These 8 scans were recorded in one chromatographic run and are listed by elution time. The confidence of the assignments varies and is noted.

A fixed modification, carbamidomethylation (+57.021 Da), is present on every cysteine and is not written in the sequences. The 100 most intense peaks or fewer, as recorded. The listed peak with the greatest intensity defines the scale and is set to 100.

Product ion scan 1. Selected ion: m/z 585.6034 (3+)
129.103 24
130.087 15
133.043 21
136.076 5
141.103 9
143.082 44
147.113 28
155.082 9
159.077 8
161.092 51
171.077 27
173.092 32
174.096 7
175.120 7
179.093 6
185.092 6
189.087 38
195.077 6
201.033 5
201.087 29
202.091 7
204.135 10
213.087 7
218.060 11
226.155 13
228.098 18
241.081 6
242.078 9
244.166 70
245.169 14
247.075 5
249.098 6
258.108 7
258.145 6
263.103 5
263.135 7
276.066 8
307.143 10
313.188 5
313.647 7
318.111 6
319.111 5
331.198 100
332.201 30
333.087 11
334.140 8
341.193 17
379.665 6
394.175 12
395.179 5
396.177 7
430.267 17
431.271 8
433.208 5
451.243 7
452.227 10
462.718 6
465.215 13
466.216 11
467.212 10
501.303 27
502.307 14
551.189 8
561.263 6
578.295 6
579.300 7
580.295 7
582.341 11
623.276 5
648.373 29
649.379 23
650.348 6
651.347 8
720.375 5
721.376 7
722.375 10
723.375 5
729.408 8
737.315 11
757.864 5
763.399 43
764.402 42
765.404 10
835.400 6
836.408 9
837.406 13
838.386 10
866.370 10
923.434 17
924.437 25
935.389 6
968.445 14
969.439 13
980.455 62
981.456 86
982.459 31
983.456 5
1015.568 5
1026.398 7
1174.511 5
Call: DDVQ[Deamidated]KSTGCDFAVSPK (confidence 80%) / DDVQKSTGCDFAVSPK as its M+1 isotope (confidence 20%)
Protein: Succinyl-CoA:3-ketoacid coenzyme A transferase 1, mitochondrial (OXCT1, P55809)
Organism: Homo sapiens
What each peak is (top candidate): y1-H2O (129.103), y1-NH3 (130.087), imm(C(cam)) (133.043), y1 (147.113), y2-H2O (226.155), y2 (244.166), y2+i (245.169), int AVS (258.145), y3-H2O (313.188), y3 (331.198), y3+i (332.201), int GCD (333.087), int DFA (334.140), b7-NH3^2 (379.665), y4 (430.267), y4+i (431.271), int DFAV (433.208), y5 (501.303), y5+i (502.307), y6 (648.373), y6+i (649.379), y7 (763.399), y7+i (764.402), y7+2i (765.404), y8 (923.434), y9 (980.455)

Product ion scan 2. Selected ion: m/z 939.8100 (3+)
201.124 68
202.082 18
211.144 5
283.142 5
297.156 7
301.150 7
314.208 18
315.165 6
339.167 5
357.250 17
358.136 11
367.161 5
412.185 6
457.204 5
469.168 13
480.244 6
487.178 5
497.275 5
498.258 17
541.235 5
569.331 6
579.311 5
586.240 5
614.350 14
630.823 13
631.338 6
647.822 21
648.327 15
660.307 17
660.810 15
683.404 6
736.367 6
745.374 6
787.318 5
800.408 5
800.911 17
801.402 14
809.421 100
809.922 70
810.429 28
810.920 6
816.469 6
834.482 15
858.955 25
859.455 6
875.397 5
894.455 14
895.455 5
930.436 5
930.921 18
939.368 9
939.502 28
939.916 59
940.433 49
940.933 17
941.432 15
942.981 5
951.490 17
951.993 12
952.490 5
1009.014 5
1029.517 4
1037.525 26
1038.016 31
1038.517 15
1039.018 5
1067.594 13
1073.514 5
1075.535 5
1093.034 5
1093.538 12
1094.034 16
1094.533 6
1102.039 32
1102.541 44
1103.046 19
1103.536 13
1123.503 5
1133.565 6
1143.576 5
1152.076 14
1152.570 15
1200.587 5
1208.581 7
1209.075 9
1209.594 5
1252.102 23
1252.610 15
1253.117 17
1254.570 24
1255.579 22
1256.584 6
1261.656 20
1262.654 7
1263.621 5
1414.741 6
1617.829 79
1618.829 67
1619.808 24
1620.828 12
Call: SLLSNVEGDNAVPMQHNNRPTQPLKG as its M+1 isotope (confidence 90%)
Protein: Carbonic anhydrase 1 (CA1, P00915)
Organism: Homo sapiens
What each peak is: b2 (201.124), int SN (202.082), int PL (211.144), int SNV-H2O (283.142), int LSN-H2O (297.156), int SNV (301.150), b3 (314.208), int LSN (315.165), int GDNA (358.136), b5-H2O (497.275), b5-NH3 (498.258), b6 (614.350), y11^2 (631.338), b8 (800.408), y14-NH3^2 (800.911), y14^2 (809.421), y14^2+i (809.922), y14^2+2i (810.429), y15^2 (858.955), y15^2+i (859.455), y16^2 (894.455), y17-NH3^2 (942.981), y17^2 (951.490), y17^2+i (951.993), y17^2+2i (952.490), y18^2 (1009.014), y19^2 (1037.525), y20-H2O^2 (1093.034), y20-NH3^2 (1093.538), y20-NH3^2+i (1094.034), y20-NH3^2+2i (1094.533), y20^2 (1102.039), y20^2+i (1102.541), y20^2+2i (1103.046), y22^2 (1208.581), y22^2+i (1209.075), y23^2 (1252.102), y23^2+i (1252.610), y23^2+2i (1253.117), y11 (1261.656), y11+i (1262.654), y14 (1617.829), y14+i (1618.829)

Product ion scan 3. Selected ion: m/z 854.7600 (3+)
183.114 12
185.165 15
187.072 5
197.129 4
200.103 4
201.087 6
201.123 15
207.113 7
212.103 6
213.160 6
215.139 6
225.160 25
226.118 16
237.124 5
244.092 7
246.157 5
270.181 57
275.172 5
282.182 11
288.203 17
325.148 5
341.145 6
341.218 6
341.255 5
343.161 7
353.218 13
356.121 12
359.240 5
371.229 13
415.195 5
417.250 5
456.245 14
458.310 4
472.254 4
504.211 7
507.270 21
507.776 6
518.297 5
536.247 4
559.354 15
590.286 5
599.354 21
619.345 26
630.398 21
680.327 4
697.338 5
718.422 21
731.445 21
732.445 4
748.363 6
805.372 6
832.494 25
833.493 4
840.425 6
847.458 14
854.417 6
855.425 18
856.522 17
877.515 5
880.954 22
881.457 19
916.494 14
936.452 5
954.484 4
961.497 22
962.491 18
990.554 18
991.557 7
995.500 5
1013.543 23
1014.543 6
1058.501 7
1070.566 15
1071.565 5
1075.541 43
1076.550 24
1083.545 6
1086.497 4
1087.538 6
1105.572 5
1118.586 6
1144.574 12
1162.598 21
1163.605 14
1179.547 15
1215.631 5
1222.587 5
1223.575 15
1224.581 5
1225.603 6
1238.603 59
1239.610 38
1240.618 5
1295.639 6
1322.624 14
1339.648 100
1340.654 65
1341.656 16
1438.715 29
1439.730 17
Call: [Carbamyl]-NCPRGARVAVVTYNNEVTTEIR (confidence 90%)
Protein: Collagen alpha-3(VI) chain (COL6A3, P12111)
Organism: Homo sapiens
What each peak is: int VAV (270.181), y2 (288.203), b6-H2O^2 (341.145), int NEV (343.161), int AVVT (371.229), y3 (417.250), y8-H2O^2 (472.254), y4 (518.297), y5 (619.345), y6 (718.422), y7 (847.458), b8-H2O (936.452), b8 (954.484), y8 (961.497), y9-NH3 (1058.501), y9 (1075.541), y9+i (1076.550), y10 (1238.603), y10+i (1239.610), y10+2i (1240.618), y11-NH3 (1322.624), y11 (1339.648), y11+i (1340.654), y11+2i (1341.656), y12 (1438.715), y12+i (1439.730)

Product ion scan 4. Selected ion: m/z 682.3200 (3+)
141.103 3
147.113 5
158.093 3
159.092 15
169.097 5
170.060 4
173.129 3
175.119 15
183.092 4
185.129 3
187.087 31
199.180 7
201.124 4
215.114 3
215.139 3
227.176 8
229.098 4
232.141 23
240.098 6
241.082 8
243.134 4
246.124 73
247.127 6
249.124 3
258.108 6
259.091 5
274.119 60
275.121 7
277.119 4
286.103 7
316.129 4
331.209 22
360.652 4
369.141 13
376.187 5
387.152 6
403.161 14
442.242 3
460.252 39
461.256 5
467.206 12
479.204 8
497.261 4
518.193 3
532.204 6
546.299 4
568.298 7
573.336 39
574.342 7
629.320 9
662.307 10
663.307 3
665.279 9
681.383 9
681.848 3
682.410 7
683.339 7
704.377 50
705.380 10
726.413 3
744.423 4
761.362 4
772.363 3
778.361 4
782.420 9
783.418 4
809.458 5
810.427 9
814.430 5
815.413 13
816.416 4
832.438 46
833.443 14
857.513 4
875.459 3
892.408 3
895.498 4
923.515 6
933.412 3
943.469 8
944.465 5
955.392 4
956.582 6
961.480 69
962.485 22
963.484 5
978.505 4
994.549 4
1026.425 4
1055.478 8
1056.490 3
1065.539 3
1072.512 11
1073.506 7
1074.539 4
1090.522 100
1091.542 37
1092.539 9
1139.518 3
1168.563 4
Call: [Acetyl]-HNEMKSWEEQMIEVGR (confidence 85%)
Protein: Transcription factor A, mitochondrial (TFAM, Q00059)
Organism: Homo sapiens
What each peak is: y1-NH3 (158.093), imm(W) (159.092), y1 (175.119), y2-NH3 (215.114), int IE-CO (215.139), y2 (232.141), int EQ-H2O (240.098), int EE-H2O (241.082), int IE (243.134), int SW-CO (246.124), int SW-CO+i (247.127), int EQ (258.108), int EE (259.091), int SW (274.119), int SW+i (275.121), int WE (316.129), y3 (331.209), int EEQ-H2O (369.141), int EEQ (387.152), int SWE (403.161), y4-H2O (442.242), y4 (460.252), y4+i (461.256), int EEQM (518.193), int SWEE (532.204), y5 (573.336), y5+i (574.342), b5-NH3 (665.279), y6 (704.377), y6+i (705.380), y7-H2O (814.430), y7-NH3 (815.413), y7-NH3+i (816.416), y7 (832.438), y7+i (833.443), y8-H2O (943.469), y8-H2O+i (944.465), y8 (961.480), y8+i (962.485), y8+2i (963.484), y9-H2O (1072.512), y9-H2O+i (1073.506), y9 (1090.522)

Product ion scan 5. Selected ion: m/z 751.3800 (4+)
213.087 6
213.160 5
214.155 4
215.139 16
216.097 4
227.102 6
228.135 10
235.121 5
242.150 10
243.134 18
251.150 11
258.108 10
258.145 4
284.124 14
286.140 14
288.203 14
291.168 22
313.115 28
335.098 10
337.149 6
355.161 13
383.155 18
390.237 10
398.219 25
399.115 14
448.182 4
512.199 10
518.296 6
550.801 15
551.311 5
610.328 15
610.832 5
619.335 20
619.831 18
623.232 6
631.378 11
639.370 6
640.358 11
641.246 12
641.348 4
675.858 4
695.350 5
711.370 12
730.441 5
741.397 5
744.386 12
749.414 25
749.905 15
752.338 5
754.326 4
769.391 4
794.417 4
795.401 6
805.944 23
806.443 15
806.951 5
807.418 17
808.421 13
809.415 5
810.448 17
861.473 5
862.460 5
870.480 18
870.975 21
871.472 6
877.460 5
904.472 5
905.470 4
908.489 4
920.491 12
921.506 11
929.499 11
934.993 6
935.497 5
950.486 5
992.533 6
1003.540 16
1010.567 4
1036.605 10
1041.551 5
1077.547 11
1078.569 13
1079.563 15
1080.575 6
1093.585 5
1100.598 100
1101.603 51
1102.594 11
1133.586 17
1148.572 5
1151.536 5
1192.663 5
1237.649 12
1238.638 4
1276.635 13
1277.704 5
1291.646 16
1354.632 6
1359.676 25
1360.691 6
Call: SDYVGGRNGDLEEIFLHPGESVIQVSGK (confidence 90%)
Protein: Zymogen granule membrane protein 16 (ZG16, O60844)
Organism: Homo sapiens
What each peak is: int PGE (284.124), int GDL (286.140), y3 (291.168), y4 (390.237), int FLH (398.219), y5 (518.296), y11^2 (550.801), y12-H2O^2 (610.328), y12-H2O^2+i (610.832), y12^2 (619.335), y12^2+i (619.831), y6 (631.378), y7 (730.441), y14^2 (749.414), y15^2 (805.944), y15^2+i (806.443), y15^2+2i (806.951), y16-H2O^2 (861.473), y16^2 (870.480), y16^2+i (870.975), y16^2+2i (871.472), y9-NH3 (929.499), y17^2 (934.993), y17^2+i (935.497), y10 (1003.540), y20^2 (1077.547), y11 (1100.598), y11+i (1101.603), y12 (1237.649)

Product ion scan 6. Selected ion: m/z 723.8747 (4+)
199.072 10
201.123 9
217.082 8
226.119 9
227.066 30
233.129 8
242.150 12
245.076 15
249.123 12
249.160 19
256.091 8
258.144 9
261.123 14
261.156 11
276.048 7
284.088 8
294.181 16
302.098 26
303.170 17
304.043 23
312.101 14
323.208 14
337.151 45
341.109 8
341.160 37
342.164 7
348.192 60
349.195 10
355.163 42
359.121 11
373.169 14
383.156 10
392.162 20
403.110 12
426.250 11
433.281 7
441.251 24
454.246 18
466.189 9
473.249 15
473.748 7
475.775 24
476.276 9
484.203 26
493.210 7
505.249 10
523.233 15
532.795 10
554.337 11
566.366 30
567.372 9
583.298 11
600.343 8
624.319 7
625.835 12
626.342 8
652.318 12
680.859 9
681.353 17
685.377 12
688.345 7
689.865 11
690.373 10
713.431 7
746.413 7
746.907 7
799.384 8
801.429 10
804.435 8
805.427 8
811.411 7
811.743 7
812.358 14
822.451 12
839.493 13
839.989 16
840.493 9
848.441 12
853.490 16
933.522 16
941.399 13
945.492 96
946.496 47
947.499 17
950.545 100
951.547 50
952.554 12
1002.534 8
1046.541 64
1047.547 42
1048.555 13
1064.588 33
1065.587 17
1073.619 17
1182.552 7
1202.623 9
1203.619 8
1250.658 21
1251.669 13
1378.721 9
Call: ALYIPGWIENDEIQWNPPRPEINK (confidence 90%)
Protein: Calcium-activated chloride channel regulator 1 (CLCA1, A8K7I4)
Organism: Homo sapiens
What each peak is: y2 (261.156), int END-H2O (341.109), int PGW (341.160), int PGW+i (342.164), b3 (348.192), b3+i (349.195), int END (359.121), int IPGW (454.246), y8^2 (475.775), y8^2+i (476.276), y9^2 (532.795), y5 (600.343), y10^2 (625.835), y10^2+i (626.342), y11-H2O^2 (680.859), y11-NH3^2 (681.353), y11^2 (689.865), y12^2 (746.413), y12^2+i (746.907), b7 (801.429), y20^3 (811.411), y20^3+i (811.743), y7 (853.490), y8-NH3 (933.522), y8 (950.545), y8+i (951.547), y8+2i (952.554), y17^2 (1046.541), y9 (1064.588), y9+i (1065.587), y10 (1250.658), y10+i (1251.669), y11 (1378.721)

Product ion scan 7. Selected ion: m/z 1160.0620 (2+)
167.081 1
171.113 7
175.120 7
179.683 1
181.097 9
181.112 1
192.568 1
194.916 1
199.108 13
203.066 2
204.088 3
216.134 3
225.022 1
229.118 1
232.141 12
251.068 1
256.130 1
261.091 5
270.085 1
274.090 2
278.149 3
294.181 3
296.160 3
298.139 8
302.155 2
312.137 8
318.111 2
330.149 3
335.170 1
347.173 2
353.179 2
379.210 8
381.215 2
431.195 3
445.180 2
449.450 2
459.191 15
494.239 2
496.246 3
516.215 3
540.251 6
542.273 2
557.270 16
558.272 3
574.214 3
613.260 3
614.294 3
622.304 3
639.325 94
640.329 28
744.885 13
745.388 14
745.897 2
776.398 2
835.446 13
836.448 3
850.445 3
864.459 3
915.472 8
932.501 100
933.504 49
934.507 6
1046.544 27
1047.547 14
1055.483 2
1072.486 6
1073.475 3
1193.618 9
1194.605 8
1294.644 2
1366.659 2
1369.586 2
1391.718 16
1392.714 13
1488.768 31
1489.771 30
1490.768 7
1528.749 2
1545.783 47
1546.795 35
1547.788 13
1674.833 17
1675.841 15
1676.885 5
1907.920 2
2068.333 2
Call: N[Deamidated]SLPTMEGPPTFNPPVPYFGR (confidence 99%)
Protein: Galectin-4 (LGALS4, P56470)
Organism: Homo sapiens
What each peak is: int PT-CO (171.113), y1 (175.120), int PT-H2O (181.097), int PT (199.108), b2 (203.066), y2 (232.141), int ME (261.091), int PPT-H2O (278.149), int PPV (294.181), int PPT (296.160), b3-H2O (298.139), int PTM-H2O (312.137), int MEG (318.111), int PTM (330.149), y3 (379.210), int PTME (459.191), b5-H2O (496.246), int PTMEG (516.215), y4 (542.273), int PPTFN (557.270), int PPTFN+i (558.272), y5-NH3 (622.304), y5 (639.325), y5+i (640.329), y13^2 (744.885), y13^2+i (745.388), y7 (835.446), y7+i (836.448), y8-NH3 (915.472), y8 (932.501), y8+i (933.504), y8+2i (934.507), y9 (1046.544), y9+i (1047.547), y10 (1193.618), y12 (1391.718), y12+i (1392.714), y13 (1488.768), y13+i (1489.771), y13+2i (1490.768), y14-NH3 (1528.749), y14 (1545.783), y14+i (1546.795), y14+2i (1547.788), y15 (1674.833), y15+i (1675.841)

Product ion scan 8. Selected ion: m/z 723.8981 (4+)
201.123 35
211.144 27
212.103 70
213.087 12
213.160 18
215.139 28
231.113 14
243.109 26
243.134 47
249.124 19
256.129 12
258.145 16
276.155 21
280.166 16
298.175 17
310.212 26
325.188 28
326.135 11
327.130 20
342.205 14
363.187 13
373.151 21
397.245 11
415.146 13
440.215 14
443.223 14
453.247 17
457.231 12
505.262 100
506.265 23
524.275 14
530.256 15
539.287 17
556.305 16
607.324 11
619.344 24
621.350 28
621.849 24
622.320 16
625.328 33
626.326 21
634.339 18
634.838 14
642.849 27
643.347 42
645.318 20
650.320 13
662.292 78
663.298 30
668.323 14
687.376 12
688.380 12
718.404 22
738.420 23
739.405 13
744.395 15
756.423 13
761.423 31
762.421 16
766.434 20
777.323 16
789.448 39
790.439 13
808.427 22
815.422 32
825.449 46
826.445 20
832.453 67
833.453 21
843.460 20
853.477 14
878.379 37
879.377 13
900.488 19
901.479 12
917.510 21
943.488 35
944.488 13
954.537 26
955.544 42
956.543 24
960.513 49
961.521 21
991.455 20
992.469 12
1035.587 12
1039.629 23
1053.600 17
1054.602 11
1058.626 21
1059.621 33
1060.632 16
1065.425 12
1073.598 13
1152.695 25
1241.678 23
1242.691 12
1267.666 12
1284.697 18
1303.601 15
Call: TVNQSLLSPLVLEVDPNIQAVR[Deamidated]TQEK (confidence 99%)
Protein: Keratin, type II cytoskeletal 8 (KRT8, P05787)
Organism: Homo sapiens
What each peak is: b2 (201.123), y2-H2O (258.145), y2 (276.155), int LSP-H2O (280.166), int LSP (298.175), int PLV (310.212), int PNI (325.188), int DPN (327.130), int VLE (342.205), int SPLV (397.245), int DPNI (440.215), b4 (443.223), int PNIQ (453.247), int LEVD (457.231), y4 (505.262), y4+i (506.265), b5 (530.256), b6-H2O (625.328), b6-H2O+i (626.326), y11-NH3^2 (634.339), y11-NH3^2+i (634.838), y11^2 (642.849), b6 (643.347), y5-NH3 (645.318), b7-H2O (738.420), b7-NH3 (739.405), y6-NH3 (744.395), b7 (756.423), y6 (761.423), y6+i (762.421), y7-NH3 (815.422), b8-H2O (825.449), b8-H2O+i (826.445), y7 (832.453), y7+i (833.453), b8 (843.460), y8-NH3 (943.488), y8-NH3+i (944.488), y8 (960.513), y8+i (961.521), b10-H2O (1035.587), b10 (1053.600), b10+i (1054.602), y9 (1073.598), y11-NH3 (1267.666), y11 (1284.697)

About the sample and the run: The sample comes from Homo sapiens. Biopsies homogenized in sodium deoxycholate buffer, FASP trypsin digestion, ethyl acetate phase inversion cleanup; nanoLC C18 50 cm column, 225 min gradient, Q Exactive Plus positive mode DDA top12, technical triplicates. Conditions of this sample: material: colon mucosa biopsy (sigmoid); clinical group: healthy control; method: nanoLC C18, Q Exactive Plus, positive DDA, label-free. The peptide ions were fragmented by HCD.